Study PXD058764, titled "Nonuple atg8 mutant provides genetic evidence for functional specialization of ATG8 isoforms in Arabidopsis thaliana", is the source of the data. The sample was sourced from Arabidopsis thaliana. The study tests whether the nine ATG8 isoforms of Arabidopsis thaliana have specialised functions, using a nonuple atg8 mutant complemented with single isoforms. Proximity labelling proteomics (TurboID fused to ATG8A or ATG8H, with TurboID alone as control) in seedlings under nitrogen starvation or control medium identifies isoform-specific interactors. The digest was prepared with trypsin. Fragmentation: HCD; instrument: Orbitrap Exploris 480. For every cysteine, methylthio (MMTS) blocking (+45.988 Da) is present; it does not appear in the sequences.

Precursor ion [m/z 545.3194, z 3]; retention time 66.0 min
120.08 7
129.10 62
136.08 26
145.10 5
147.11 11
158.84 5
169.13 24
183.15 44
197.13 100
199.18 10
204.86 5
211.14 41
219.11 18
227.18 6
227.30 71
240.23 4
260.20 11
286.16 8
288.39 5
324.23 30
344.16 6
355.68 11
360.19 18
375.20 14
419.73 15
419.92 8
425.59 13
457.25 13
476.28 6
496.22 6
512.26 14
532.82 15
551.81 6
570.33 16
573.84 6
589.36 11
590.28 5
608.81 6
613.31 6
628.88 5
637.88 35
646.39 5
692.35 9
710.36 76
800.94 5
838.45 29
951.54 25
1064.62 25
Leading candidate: (+26)-IGYPIIIKPTHGGGGK
Est. probability: 85%
Alternative assignments: n/a
PTMs: an acetaldehyde adduct on the N-terminus | Monoisotopic mass: 1632.9352 Da | Matched intensity: 79% | Cleavages seen: 11 of 15 | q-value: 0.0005 | Observed mass: 1632.936 Da | Residues the ladder does not order: I1-G2
Marked peaks: b2 = 197.13 | y8 = 710.36 | y1-H2O = 129.10 | int PI-CO = 183.15 | int PI = 211.14 | y13 2+ = 637.88 | int PII = 324.23 | y9 = 838.45 | immonium Y = 136.08 | y11 = 1064.62 | y10 = 951.54 | a2 = 169.13 | b3 = 360.19 | b5 = 570.33 | y11 2+ = 532.82 | y9 2+ = 419.73 | y5 = 375.20 | y6 = 512.26 | b4 = 457.25 | y13 3+ = 425.59 | y1 = 147.11 | y12 2+ = 589.36 | y8 2+ = 355.68 | int II-CO = 199.18 | y8-H2O = 692.35 | y7 = 613.31 | int II = 227.18 | y10 2+ = 476.28 | y13-H2O 2+ = 628.88